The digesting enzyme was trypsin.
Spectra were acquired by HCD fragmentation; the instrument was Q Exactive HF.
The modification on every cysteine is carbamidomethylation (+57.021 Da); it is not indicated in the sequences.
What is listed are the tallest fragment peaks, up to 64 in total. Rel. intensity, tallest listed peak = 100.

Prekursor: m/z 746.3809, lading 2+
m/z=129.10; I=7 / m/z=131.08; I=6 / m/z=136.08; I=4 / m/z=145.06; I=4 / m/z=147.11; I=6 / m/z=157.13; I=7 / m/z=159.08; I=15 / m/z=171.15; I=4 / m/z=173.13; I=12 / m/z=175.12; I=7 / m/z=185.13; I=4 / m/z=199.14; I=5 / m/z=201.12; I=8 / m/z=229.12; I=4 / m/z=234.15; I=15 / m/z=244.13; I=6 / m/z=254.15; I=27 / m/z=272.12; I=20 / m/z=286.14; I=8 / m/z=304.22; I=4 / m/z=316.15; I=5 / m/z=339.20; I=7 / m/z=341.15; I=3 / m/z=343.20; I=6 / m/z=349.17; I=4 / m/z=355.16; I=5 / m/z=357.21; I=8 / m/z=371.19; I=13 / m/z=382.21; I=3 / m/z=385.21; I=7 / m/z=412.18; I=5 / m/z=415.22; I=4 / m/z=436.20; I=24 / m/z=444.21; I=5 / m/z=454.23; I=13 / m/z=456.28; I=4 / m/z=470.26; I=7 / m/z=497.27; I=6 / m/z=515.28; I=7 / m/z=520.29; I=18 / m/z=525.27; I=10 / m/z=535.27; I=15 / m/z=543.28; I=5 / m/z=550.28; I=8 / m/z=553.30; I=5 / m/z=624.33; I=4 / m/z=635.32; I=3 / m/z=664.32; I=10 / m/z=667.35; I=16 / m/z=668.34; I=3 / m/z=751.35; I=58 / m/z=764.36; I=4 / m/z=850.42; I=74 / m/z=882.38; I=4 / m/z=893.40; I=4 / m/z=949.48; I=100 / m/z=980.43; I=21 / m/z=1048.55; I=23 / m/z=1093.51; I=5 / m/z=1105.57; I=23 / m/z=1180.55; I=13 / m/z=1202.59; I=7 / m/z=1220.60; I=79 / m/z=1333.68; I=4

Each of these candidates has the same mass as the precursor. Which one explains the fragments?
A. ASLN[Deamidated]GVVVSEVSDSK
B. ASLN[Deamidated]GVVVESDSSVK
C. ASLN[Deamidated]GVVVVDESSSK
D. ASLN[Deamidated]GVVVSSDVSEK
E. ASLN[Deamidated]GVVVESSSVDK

Answer: A, ASLN[Deamidated]GVVVSEVSDSK. Ion types: b and y; matched: 17 for A, 14 for B, 14 for C, 14 for D and 14 for E.

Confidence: 0.99
What each peak is: 129.10 y1-H2O; 131.08 a2; 147.11 y1; 159.08 b2; 171.15 internal-VV-CO; 173.13 internal-SL-CO; 199.14 internal-VV; 201.12 internal-SL; 229.12 internal-LN[Deamidated]; 234.15 y2; 254.15 b3-H2O; 272.12 internal-N[Deamidated]GV; 286.14 internal-LN[Deamidated]G; 316.15 internal-SLN[Deamidated]; 349.17 y3; 371.19 internal-N[Deamidated]GVV; 385.21 internal-LN[Deamidated]GV; 415.22 internal-VVSE; 436.20 y4; 444.21 b5; 515.28 a6; 525.27 b6-H2O; 535.27 y5; 543.28 b6; 624.33 b7-H2O; 664.32 y6; 667.35 y13^2; 751.35 y7; 850.42 y8; 949.48 y9; 1048.55 y10; 1105.57 y11; 1202.59 y12-H2O; 1220.60 y12; 1333.68 y13